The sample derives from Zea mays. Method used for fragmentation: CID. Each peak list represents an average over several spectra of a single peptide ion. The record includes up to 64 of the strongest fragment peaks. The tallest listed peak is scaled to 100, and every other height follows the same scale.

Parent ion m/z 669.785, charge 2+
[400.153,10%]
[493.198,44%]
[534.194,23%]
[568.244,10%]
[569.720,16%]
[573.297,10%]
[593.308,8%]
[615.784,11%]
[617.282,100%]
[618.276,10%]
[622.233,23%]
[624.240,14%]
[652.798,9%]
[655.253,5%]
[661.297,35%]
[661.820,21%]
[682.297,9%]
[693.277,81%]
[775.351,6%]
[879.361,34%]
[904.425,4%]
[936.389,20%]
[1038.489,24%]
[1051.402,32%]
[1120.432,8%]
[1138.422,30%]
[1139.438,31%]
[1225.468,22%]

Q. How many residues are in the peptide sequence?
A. The peptide has 12 residues.

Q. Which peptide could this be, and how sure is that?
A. ISSN[+0.9840]GWAEGEC[+57.0215]K
ID confidence: almost certain
Close rivals: -

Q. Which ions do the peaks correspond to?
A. 493.20 y4, 569.72 y10++, 622.23 y5, 693.28 y6, 879.36 y7, 936.39 y8, 1051.40 y9, 1120.43 y10-H2O, 1138.42 y10, 1139.44 y10 M+1, 1225.47 y11

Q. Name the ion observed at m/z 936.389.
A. That peak, m/z 936.389, is y8: the last 8 residues (GWAEGECK), charge 1+.

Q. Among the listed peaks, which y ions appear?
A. y4, y5, y6, y7, y8, y9, y10 and y11.